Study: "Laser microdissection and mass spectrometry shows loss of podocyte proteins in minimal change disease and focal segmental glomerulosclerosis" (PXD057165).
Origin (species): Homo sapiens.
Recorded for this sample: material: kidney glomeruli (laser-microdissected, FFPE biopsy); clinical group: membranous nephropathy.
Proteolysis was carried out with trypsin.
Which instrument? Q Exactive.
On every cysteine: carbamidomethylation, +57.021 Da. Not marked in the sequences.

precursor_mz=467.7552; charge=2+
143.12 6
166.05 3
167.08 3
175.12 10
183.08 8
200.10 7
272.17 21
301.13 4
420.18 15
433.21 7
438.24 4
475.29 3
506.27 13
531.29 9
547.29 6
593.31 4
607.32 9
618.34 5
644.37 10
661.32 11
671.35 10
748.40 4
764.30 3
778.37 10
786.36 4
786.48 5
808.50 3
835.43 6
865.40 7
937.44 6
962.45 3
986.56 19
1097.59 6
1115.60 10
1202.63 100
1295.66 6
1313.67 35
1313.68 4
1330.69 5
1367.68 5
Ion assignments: 475.29: y5 | 748.40: y7 +CI | 835.43: y8 +S
First choice: VSCIVSAAK
Certainty: 0.90
Close rivals: none found
Modifications: only the fixed ones
Molecular formula: C39H71N11O13S
Monoisotopic mass: 933.4954 Da
Error: +0.5 ppm
Explained intensity: 3%
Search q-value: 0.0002
Taxon: Homo sapiens
Precursor neutral mass: 933.496 Da
Order taken from the database: C3-I4, V5-K9